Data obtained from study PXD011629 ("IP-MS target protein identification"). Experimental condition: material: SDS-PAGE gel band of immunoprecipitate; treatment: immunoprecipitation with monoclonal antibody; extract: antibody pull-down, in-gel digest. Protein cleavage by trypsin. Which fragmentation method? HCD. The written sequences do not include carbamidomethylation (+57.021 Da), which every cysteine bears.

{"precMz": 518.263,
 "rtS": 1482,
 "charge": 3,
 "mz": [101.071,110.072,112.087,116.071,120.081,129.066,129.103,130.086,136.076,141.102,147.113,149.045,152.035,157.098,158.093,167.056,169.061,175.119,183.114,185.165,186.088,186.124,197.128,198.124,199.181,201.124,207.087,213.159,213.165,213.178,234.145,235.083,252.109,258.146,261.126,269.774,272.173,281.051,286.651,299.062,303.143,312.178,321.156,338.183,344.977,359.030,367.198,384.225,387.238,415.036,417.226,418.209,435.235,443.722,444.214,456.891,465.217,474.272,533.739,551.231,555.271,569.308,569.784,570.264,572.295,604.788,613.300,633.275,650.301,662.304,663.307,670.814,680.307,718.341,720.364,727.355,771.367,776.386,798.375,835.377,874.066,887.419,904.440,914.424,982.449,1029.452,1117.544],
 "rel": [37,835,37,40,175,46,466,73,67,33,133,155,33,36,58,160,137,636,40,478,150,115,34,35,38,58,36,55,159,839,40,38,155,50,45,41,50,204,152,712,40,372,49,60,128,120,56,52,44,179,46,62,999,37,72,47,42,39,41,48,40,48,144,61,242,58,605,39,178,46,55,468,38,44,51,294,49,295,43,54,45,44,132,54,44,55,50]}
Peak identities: 175.119 y1; 312.178 y2; 570.264 y4; 798.375 y6; 569.784 y9++; 613.300 y10++; 670.814 y11++; 727.355 y12++; 213.159 b2; 158.093 y1-NH3; 604.788 y10-NH3++; 662.304 y11-NH3++; 185.165 a2; 569.308 int(PSRLD); 110.072 imm. H; 112.087 imm. R-NH3
Candidates:
#1 VLDSPSRLDEEHR	firm, 99%
Modified residues: none | Bonds covered: 8 of 12 | Protein: Dystrobrevin beta (DTNB, O60941) | Protein's organism: Homo sapiens | Precursor neutral mass: 1551.767 Da | Order taken from the database: P5-R7, L8-D9